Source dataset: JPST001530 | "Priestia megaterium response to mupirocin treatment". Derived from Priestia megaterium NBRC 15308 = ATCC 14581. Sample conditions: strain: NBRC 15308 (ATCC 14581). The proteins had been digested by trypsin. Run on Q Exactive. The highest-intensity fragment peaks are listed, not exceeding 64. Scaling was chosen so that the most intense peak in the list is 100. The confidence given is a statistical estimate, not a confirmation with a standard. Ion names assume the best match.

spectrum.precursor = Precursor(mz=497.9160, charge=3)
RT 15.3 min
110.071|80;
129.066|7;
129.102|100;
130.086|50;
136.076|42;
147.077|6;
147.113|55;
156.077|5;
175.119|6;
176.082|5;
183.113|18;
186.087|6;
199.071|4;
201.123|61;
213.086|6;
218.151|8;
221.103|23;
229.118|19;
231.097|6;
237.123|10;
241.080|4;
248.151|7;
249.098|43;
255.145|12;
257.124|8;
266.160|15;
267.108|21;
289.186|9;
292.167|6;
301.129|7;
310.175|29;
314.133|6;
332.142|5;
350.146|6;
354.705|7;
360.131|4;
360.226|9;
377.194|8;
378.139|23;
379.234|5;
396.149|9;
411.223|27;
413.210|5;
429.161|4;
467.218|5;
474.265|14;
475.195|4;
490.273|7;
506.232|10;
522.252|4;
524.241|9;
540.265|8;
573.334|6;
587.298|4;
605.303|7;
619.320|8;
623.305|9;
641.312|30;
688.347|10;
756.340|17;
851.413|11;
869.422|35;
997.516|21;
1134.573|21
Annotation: 110.071: imm. H, 129.102: y1-H2O+, 130.086: y1-NH3+, 136.076: imm. Y, 147.077: y2-NH3++, 147.113: y1+, 201.123: a2+, 213.086: int(TE-H2O), 229.118: b2+, 231.097: int(TE), 249.098: int(EH-H2O), 266.160: int(HK), 267.108: int(EH), 292.167: y2-H2O+, 310.175: y2+, 314.133: int(TET-H2O), 332.142: int(TET), 378.139: int(EEH-H2O), 396.149: int(EEH), 411.223: y3+, 522.252: y4-H2O+, 524.241: int(EEHK), 540.265: y4+, 605.303: b5-H2O+, 641.312: y5+, 756.340: y6+, 869.422: y7+, 997.516: y8+, 1134.573: y9+
Sequence: VEEHKLDTETYK (0.99)
Modifications: none
Formula: C65H102N16O24
Precursor error: +0.6 ppm
Share of listed intensity explained: 74%
Cleavages seen: 10 of 11
Source protein: Asparagine--tRNA ligase (asnS, A0A0B6AUY3)
Protein positions: 371-382
Taxon: Priestia megaterium
Precursor neutral mass: 1490.726 Da
Stretches of unproven order: V1-E2
Likely co-fragmented peptide: SSYHADEQVNAAAK [z=3] - 218.151: y2+, 289.186: y3+, 360.226: y4+, 474.265: y5+, 475.195: b4+, 573.334: y6+